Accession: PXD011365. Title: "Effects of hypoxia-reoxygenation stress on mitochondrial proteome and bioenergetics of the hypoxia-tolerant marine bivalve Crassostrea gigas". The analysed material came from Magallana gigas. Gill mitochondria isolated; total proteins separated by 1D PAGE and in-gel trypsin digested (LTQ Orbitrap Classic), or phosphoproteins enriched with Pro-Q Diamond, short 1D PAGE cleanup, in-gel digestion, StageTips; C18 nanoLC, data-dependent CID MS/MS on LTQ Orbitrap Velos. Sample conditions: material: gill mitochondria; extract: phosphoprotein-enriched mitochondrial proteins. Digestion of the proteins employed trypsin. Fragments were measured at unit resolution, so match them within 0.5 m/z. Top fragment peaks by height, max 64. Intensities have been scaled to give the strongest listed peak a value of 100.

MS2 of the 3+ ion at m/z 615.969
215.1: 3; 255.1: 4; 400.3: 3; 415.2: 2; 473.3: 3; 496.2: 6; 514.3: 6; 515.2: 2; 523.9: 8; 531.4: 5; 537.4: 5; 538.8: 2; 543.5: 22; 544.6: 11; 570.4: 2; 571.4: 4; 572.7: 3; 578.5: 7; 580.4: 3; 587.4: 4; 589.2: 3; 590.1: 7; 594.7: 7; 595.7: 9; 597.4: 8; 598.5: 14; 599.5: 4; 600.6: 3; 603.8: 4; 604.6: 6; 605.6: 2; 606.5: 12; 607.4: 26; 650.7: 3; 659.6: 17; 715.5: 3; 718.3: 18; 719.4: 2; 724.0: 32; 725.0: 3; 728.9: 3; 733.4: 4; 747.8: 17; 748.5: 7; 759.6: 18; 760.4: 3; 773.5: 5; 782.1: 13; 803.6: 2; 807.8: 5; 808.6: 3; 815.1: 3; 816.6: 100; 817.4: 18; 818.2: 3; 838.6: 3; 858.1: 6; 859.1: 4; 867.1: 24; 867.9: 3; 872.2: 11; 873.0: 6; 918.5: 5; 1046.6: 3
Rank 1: ITNAEEDEDNGRLTIR (prob. 99%)
Modified residues: none
Molecular formula: C74H124N24O31
Intensity explained: 37%
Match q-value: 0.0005
Residues the ladder does not order: E6-D7, E8-N10, G11-R16
Assigned peaks:
215.1 → b2
400.3 → b4
537.4 → y9++
659.6 → y11++
715.5 → y6
724.0 → y12++
759.6 → y13++
816.6 → y14++
867.1 → y15++